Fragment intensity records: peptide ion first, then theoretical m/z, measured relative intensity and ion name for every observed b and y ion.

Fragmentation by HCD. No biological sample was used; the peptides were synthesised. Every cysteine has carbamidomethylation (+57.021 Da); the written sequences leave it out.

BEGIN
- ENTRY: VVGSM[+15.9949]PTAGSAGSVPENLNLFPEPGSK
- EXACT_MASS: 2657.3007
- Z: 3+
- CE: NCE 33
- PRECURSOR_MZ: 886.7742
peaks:
1441.732 (485) = y13
1344.679 (43) = y12
1217.583 (80) = b14
1215.637 (98) = y11
1118.515 (64) = b13
1101.594 (65) = y10
1036.518 (36) = y21(2+)
1031.483 (55) = b12
988.510 (300) = y9
974.461 (61) = b11
903.424 (96) = b10
878.449 (35) = y17(2+)
874.467 (141) = y8
816.392 (36) = b9
814.420 (49) = y15(2+)
761.383 (474) = y7
759.371 (84) = b8
721.370 (135) = y13(2+)
688.333 (42) = b7
614.314 (789) = y6
517.262 (47) = y5
490.233 (101) = b5
388.219 (1000) = y4
343.198 (25) = b4
291.166 (55) = y3
256.166 (29) = b3
234.145 (53) = y2
199.144 (73) = b2
147.113 (170) = y1
END

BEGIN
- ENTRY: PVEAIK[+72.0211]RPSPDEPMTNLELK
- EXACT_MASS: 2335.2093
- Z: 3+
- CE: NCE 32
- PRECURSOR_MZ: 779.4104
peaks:
1826.932 (10) = y15
1626.816 (27) = y14
1470.714 (5) = y13
1391.717 (66) = b12
1286.630 (47) = y11
1262.674 (8) = b11
1189.577 (8) = y10
1120.086 (150) = y19(2+)
1074.550 (45) = y9
1070.551 (1000) = y18(2+)
1050.594 (93) = b9
1039.017 (6) = b18(2+)
1006.030 (504) = y17(2+)
974.496 (15) = b17(2+)
970.512 (225) = y16(2+)
945.507 (233) = y8
917.954 (34) = b16(2+)
913.969 (168) = y15(2+)
866.509 (39) = b7
848.455 (15) = y7
813.911 (109) = y14(2+)
810.409 (41) = b14(2+)
744.888 (6) = b13(2+)
717.414 (104) = y6
696.362 (91) = b12(2+)
643.818 (13) = y11(2+)
631.841 (132) = b11(2+)
616.366 (48) = y5
537.779 (33) = y9(2+)
510.292 (48) = b5
502.324 (55) = y4
473.257 (62) = y8(2+)
433.758 (24) = b7(2+)
424.731 (33) = y7(2+)
397.208 (307) = b4
389.239 (47) = y3
326.171 (200) = b3
260.197 (434) = y2
197.128 (896) = b2
147.113 (336) = y1
END

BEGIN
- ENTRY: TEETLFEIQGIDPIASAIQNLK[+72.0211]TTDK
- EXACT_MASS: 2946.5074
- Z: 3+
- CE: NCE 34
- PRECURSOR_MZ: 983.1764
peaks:
1571.864 (186) = y14
1361.727 (484) = y12
1290.690 (565) = y11
1203.658 (305) = y10
1148.547 (253) = b10
1132.621 (756) = y9
1019.537 (615) = y8
891.478 (592) = y7
850.383 (275) = b7
777.435 (542) = y6
664.351 (946) = y5
464.235 (1000) = y4
461.188 (274) = b4
363.187 (448) = y3
360.140 (417) = b3
262.140 (307) = y2
231.098 (764) = b2
147.113 (219) = y1
END

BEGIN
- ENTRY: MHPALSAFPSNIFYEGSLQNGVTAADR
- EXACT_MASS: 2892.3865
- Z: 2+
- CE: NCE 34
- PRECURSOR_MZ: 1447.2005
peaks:
1627.771 (199) = y15
1188.597 (422) = y12
803.401 (199) = y8
689.358 (207) = y7
550.281 (196) = b5
533.268 (210) = y5
437.197 (317) = b4
269.107 (1000) = b2
175.119 (453) = y1
END

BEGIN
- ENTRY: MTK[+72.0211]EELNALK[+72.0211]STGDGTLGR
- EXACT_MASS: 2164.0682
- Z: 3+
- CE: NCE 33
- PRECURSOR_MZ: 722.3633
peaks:
1102.545 (86) = b9
1063.538 (453) = y10
989.461 (317) = b8
918.424 (98) = b7
863.422 (1000) = y9
831.898 (88) = b14(2+)
804.381 (152) = b6
776.390 (396) = y8
691.297 (186) = b5
675.342 (407) = y7
618.321 (95) = y6
562.254 (64) = b4
503.294 (429) = y5
495.234 (53) = b8(2+)
446.272 (97) = y4
433.212 (52) = b3
345.224 (44) = y3
233.095 (34) = b2
232.140 (93) = y2
175.119 (690) = y1
END